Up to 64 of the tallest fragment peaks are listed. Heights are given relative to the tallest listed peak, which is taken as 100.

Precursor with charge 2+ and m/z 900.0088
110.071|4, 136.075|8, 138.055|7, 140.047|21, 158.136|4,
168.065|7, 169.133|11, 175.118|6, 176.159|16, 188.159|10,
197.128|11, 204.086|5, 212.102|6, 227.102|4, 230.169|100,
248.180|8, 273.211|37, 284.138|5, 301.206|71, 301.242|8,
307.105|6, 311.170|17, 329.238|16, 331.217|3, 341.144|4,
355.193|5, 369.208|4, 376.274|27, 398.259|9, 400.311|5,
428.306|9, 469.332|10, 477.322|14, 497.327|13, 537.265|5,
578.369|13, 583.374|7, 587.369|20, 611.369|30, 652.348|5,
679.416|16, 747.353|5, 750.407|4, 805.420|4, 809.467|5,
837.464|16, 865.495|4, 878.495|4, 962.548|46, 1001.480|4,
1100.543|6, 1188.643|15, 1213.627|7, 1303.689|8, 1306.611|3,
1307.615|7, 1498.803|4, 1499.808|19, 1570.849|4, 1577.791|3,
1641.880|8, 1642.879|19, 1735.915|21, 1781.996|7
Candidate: (+229.16)-APVNPEPWTTTK(+229.16) (secure, 99%)
Modified residues: a TMT 6/10/11-plex tag on the N-terminus and a TMT 6/10/11-plex tag on K12 | Molecular formula: C77[13C]8H133N17[15N]2O23 | Mass error: -0.0 ppm | Explained intensity: 62% | Cleavages seen: 10 of 11 | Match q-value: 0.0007 | Source protein: Carboxylic ester hydrolase (NEMVEDRAFT_v1g31599, A7RN07) | Protein positions: 41-52 | Protein's organism: Nematostella vectensis | Residues whose order the peaks leave open: P5-E6
Fragment ions: 169.133 is internal PV-CO, 197.128 is internal PV, 212.102 is internal NP, 227.102 is internal PE, 230.169 is whole tag, 273.211 is a1, 284.138 is internal PW, 301.206 is b1, 311.170 is internal PVN, 341.144 is internal NPE, 376.274 is y1, 398.259 is b2, 469.332 is a3, 477.322 is y2, 497.327 is b3, 537.265 is internal PVNPE, 578.369 is y3, 583.374 is a4, 611.369 is b4, 679.416 is y4, 809.467 is a6, 837.464 is b6, 865.495 is y5, 962.548 is y6, 1188.643 is y8, 1498.803 is y11

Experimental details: The sample is from Nematostella vectensis. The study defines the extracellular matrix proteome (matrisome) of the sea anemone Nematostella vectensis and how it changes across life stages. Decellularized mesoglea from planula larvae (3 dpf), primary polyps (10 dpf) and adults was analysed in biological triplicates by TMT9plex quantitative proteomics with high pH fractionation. Sample details: material: decellularized mesoglea (extracellular matrix). Proteins were subjected to digestion with trypsin. The instrument was Q Exactive.